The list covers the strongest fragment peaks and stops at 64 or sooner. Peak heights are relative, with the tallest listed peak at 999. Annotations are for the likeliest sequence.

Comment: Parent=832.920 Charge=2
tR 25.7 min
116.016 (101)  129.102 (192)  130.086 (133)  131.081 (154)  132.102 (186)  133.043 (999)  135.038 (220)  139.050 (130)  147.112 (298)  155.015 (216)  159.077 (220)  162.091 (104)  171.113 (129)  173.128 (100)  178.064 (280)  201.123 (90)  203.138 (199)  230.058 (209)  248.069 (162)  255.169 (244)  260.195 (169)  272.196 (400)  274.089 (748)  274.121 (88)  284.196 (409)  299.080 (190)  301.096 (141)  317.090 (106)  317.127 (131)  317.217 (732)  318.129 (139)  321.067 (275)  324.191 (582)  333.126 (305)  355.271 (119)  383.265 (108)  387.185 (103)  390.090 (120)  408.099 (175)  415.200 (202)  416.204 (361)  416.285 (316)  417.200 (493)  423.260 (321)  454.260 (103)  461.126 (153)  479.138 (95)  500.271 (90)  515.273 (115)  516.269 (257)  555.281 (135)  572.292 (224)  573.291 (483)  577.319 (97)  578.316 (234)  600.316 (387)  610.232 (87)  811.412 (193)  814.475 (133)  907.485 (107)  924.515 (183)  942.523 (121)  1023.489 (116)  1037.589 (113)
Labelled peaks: 132.102 is y1, 203.138 is y2, 610.232 is y5, 171.113 is b2, 284.196 is b3, 383.265 is b4, 942.523 is b10, 924.515 is b10-H2O, 1037.589 is b11-H2O, 355.271 is a4, 133.043 is immonium C(cam)
Sequence: LGLVNSGLTSIC(+57.02)C(+57.02)SAL
Reliability: 0.90
Mods: carbamidomethylation on C12 and carbamidomethylation on C13; Molecular formula: C69H121N19O24S2; Theoretical neutral mass: 1663.8273 Da; Matched intensity: 18%; Cleavages seen: 7 of 15; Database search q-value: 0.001; Source protein: NACHT, LRR and PYD domains-containing protein 3 (Nlrp3, Q8R4B8); Organism: Mus musculus; Precursor neutral mass: 1663.825 Da; Residues the ladder does not order: L1-G2, N5-S10, C12-S14

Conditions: Organism(s): Mus musculus. The protease here was trypsin. Setup: Q Exactive HF, HCD.